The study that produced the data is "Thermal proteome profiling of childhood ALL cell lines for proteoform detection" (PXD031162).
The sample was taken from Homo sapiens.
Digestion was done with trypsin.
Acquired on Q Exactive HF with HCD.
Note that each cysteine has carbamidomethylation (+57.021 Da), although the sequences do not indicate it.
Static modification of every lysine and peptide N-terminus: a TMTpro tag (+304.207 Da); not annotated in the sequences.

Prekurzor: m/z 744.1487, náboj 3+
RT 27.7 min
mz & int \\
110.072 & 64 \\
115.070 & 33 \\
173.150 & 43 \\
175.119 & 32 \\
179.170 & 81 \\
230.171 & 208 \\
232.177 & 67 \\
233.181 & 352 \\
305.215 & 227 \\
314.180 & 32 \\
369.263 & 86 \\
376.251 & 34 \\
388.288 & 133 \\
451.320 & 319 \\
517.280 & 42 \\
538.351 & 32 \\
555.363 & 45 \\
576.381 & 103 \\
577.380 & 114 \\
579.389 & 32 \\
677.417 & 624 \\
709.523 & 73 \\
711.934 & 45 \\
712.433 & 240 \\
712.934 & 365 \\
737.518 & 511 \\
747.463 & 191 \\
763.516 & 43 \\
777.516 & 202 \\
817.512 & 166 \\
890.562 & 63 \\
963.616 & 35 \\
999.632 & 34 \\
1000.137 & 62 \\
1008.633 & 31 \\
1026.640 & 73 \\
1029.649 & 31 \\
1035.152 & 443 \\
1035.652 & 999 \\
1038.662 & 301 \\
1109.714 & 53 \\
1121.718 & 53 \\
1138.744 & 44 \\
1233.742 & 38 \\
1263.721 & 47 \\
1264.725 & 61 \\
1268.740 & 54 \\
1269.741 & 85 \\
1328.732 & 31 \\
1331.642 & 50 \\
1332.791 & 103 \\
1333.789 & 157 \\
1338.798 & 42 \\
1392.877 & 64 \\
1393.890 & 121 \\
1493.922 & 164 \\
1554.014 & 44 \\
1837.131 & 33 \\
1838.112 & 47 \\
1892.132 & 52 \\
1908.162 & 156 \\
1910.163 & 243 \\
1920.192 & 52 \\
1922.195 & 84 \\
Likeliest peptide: KPSSLKPEK - 0.99
Mods: only the fixed ones
Chemical formula: C77[13C]28H180N16[15N]8O26
Explained intensity: 34%
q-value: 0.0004
From protein: Zinc finger protein 609 (ZNF609, O15014)
Location: 639-647
Organism: Homo sapiens
Assigned peaks: tag ion 305.215, b1^2 369.263, y1 451.320, y4^2 555.363, y3 677.417, a1 709.523, b1 737.518, y8^2 747.463, b6^2 777.516, int PSSLK 817.512, b8^2 890.562, b4 1008.633, y4 1109.714, b5 1121.718, y8 1493.922, b6 1554.014